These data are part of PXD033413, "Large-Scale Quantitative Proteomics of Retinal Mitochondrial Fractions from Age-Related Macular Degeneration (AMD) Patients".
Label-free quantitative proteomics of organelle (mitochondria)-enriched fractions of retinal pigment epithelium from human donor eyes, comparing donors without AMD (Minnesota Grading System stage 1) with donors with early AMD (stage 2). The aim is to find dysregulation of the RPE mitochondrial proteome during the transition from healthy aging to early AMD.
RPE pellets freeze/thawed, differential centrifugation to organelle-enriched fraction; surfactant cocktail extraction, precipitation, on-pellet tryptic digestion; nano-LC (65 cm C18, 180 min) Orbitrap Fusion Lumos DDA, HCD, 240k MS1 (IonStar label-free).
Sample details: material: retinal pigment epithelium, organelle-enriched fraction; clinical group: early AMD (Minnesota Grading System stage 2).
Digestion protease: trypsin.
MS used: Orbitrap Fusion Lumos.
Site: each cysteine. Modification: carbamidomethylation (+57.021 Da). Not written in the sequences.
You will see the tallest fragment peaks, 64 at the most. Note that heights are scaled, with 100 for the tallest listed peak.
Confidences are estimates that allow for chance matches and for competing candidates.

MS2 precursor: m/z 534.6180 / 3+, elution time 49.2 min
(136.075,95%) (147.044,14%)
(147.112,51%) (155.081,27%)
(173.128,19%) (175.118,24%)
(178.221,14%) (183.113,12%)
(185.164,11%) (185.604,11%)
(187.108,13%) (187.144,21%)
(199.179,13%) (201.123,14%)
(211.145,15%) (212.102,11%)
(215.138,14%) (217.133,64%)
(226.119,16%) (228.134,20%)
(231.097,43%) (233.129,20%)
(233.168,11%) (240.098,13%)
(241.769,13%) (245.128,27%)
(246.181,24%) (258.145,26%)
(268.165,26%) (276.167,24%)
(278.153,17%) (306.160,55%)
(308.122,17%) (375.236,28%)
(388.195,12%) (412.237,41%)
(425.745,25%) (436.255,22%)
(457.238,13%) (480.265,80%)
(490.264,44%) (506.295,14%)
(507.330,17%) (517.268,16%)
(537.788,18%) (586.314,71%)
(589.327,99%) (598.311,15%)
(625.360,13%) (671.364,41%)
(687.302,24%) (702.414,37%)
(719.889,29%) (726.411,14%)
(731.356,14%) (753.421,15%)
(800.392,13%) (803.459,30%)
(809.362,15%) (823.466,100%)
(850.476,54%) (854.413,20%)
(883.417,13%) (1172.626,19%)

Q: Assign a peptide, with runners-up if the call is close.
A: YPGLPSHPQHELVK
Chance of being right: 99%

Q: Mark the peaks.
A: 136.075 (Y immonium), 147.112 (y1+), 233.129 (a2+), 246.181 (y2+), 268.165 (int(PGL)), 425.745 (y7++), 480.265 (y13+++), 537.788 (y9++), 586.314 (y10++), 625.360 (y5+), 671.364 (y12++), 719.889 (y13++), 753.421 (y6+), 850.476 (y7+)